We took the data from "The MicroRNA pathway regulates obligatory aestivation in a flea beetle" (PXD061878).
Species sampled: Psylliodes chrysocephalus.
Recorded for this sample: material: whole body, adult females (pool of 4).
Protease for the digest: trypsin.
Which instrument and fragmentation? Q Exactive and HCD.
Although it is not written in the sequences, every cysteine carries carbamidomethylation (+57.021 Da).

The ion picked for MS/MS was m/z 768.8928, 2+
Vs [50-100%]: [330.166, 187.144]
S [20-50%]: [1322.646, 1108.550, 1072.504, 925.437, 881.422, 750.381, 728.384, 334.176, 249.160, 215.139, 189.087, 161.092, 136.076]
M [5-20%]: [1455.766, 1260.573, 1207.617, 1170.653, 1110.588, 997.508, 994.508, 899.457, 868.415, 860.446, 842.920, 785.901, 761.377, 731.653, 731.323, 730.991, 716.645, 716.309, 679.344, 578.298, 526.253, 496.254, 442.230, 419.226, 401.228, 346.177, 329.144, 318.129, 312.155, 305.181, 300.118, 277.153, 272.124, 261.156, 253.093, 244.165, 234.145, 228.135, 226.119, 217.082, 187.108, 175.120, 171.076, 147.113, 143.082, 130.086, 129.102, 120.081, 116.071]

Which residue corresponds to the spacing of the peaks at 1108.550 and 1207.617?
The match is valine (V): gap 99.067, residue mass 99.068.

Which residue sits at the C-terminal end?
Lysine, i.e. K.

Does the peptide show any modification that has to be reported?
No, nothing to report.

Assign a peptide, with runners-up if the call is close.
TIDVNLMATCIASK, probability 99%

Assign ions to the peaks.
129.102: y1-H2O
130.086: y1-NH3
147.113: y1
187.144: a2
215.139: b2
234.145: y2
305.181: y3
312.155: b3-H2O
329.144: internal DVN
330.166: b3
442.230: internal IDVN
526.253: b5-NH3
578.298: y5
679.344: y6
750.381: y7
881.422: y8
994.508: y9
1108.550: y10
1207.617: y11
1322.646: y12

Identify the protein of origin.
Farnesol dehydrogenase-like (PSYICH_LOCUS7522, A0A9P0CMN1), residues 114 to 127.

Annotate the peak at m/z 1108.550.
The signal at m/z 1108.550 corresponds to y10, namely the last 10 residues (NLMATCIASK), charge 1+.